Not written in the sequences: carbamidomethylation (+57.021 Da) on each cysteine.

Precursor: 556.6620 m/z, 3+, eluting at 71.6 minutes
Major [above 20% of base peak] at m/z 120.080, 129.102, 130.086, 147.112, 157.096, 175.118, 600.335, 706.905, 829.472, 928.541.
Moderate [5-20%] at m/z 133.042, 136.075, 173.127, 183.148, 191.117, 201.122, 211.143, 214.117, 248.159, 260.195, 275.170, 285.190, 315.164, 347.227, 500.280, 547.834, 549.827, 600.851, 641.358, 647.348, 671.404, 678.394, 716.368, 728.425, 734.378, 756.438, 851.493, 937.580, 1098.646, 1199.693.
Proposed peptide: GVVGGVTGIVTKPVEGAK
How sure: 0.99
Monoisotopic mass: 1666.9618 Da
Mass error: +1.4 ppm
Bonds covered: 11 of 17
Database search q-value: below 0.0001
Protein: Vacuolar protein sorting 13 homolog C (VPS13C, A0A671VVB0)
Taxon: Sparus aurata
Neutral mass: 1666.964 Da
Stretches of unproven order: G1-V2, G5-V6, G8-I9, P13-E15, G16-A17
Marked peaks: 129.102 a2 | 130.086 y1-NH3 | 147.112 y1 | 157.096 b2 | 201.122 y2-NH3 | 214.117 internal VGG | 275.170 y3 | 315.164 internal GGVT | 549.827 y11++ | 600.335 y6 | 678.394 y14++ | 706.905 y15++ | 728.425 y7 | 756.438 y16++ | 829.472 y8 | 928.541 y9 | 1098.646 y11 | 1199.693 y12

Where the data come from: organism=Sparus aurata. The sample: material: skin mucus; treatment: hypoxia. Proteolytic enzyme: trypsin. The spectra were recorded on Q Exactive.